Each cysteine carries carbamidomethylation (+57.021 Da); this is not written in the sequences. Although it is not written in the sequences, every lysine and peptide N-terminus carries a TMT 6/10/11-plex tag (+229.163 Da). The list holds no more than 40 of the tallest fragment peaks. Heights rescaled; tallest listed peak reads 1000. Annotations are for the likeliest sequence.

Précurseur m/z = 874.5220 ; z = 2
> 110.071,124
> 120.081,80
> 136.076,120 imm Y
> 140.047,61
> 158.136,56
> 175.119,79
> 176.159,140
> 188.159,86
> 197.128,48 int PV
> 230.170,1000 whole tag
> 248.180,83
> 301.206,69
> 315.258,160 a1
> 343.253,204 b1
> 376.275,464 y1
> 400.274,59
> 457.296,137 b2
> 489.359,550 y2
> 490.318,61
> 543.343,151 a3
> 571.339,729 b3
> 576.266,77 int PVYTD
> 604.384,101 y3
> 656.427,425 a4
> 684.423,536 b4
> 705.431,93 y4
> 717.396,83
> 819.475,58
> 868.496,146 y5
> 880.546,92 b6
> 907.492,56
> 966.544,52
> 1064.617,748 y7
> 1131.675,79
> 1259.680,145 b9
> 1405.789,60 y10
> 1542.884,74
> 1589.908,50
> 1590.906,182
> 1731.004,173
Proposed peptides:
- LNNIPVYTDIK | 99%
Modifications: only the fixed ones
Elemental formula: C75[13C]8H136N16[15N]2O22
Monoisotopic mass: 1747.0286 Da
Mass error: +0.5 ppm
Intensity explained: 78%
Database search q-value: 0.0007
From protein: Large ribosomal subunit protein mL49 (NEMVEDRAFT_v1g130200, A7SSQ9)
Order taken from the database: P5-V6

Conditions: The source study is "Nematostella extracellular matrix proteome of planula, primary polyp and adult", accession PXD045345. The sample is from Nematostella vectensis. Sample conditions: material: decellularized mesoglea (extracellular matrix). For digestion, trypsin was used. Data acquired on Q Exactive.